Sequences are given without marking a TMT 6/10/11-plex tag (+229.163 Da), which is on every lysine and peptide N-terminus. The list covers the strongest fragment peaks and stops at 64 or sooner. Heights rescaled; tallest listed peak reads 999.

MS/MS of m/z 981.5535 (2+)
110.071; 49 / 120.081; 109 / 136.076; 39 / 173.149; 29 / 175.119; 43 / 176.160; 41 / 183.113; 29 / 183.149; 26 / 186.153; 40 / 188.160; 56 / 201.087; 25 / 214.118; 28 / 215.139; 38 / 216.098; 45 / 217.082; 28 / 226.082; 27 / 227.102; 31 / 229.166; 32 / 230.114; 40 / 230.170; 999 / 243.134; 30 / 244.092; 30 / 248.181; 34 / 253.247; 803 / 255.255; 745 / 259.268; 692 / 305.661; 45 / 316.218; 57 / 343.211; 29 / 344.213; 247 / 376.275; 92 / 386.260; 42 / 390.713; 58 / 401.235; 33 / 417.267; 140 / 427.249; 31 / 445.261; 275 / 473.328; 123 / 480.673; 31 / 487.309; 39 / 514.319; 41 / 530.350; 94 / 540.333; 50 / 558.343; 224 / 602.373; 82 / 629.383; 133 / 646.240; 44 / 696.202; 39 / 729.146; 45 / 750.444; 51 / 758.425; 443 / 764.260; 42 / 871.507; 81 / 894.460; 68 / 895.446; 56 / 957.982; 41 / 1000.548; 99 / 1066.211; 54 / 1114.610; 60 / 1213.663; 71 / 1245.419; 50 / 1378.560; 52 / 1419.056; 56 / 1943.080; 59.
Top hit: NTIAEIENVFEKP 99%
Modified residues: only the fixed ones
Matched intensity: 44%
Cleavages seen: 10 of 12
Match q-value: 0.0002
From protein: Tubulin-specific chaperone A (KIW84_020286, A0A9D4Y4N1)
Location: 191-203
Taxon: Pisum sativum
Annotated peaks: imm F 120.081; intact tag 230.170; a1 316.218; b1 344.213; a2 417.267; b2-H2O 427.249; b2 445.261; y2 473.328; a3 530.350; b3-H2O 540.333; b3 558.343; y3 602.373; b4 629.383; b5 758.425; b6 871.507; b7 1000.548; b9 1213.663

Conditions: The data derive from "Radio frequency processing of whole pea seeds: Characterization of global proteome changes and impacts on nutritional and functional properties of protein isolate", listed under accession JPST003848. This one is from Lathyrus oleraceus subsp. oleraceus. Sample details: material: seed protein isolate. Digestion of the proteins employed trypsin. The experiment used Q Exactive as its mass spectrometer.